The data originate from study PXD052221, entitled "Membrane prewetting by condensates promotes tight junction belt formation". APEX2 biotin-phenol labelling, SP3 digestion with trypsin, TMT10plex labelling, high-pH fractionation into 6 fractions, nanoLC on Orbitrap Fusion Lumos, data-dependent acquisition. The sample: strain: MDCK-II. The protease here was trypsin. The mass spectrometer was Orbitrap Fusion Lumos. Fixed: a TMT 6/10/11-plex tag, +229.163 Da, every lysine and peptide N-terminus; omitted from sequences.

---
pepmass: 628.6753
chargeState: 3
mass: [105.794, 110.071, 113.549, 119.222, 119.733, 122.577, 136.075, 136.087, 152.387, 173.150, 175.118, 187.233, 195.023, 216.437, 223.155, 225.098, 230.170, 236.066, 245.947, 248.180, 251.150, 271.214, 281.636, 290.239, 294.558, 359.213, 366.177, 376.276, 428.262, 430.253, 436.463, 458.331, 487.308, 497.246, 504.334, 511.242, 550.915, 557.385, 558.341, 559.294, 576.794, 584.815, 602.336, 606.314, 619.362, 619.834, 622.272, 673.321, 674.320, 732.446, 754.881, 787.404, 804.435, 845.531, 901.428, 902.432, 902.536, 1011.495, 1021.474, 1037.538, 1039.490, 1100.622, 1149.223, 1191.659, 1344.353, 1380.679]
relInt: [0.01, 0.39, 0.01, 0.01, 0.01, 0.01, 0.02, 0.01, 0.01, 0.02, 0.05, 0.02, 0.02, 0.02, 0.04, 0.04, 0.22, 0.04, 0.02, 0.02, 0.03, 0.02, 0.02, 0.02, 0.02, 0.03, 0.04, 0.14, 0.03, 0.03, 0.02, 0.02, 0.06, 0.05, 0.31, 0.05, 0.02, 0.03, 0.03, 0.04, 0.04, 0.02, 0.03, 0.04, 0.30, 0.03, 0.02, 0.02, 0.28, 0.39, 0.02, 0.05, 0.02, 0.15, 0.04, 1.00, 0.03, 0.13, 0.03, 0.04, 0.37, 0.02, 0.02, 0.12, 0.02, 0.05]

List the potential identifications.
EAEDLDHLIDQK, probability 99%

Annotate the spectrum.
| m/z | ion |
|---|---|
| 376.28 | y1+ |
| 504.33 | y2+ |
| 619.36 | y3+ |
| 732.45 | y4+ |
| 845.53 | y5+ |
| 359.21 | b1+ |
| 430.25 | b2+ |
| 559.29 | b3+ |
| 674.32 | b4+ |
| 787.40 | b5+ |
| 902.43 | b6+ |
| 1039.49 | b7+ |
| 576.79 | b8++ |
| 1380.68 | b10+ |
| 754.88 | b11++ |
| 487.31 | y2-NH3+ |
| 602.34 | y3-NH3+ |
| 1021.47 | b7-H2O+ |
| 511.24 | b7-H2O++ |
| 1011.50 | a7+ |
| 223.16 | int(HL-CO) |
| 251.15 | int(HL) |
| 366.18 | int(LDH) |
| 110.07 | Imm-H |
| 230.17 | whole tag |

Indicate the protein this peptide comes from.
Laminin subunit gamma-1 (LAMC1, A0A8C0M627), residues 1291 to 1302 (other genes whose proteins hold it: 1).

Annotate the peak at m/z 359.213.
Peak m/z 359.213 -> b1+: the first residue (E), charge 1+.

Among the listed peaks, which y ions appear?
y1, y2, y3, y4 and y5.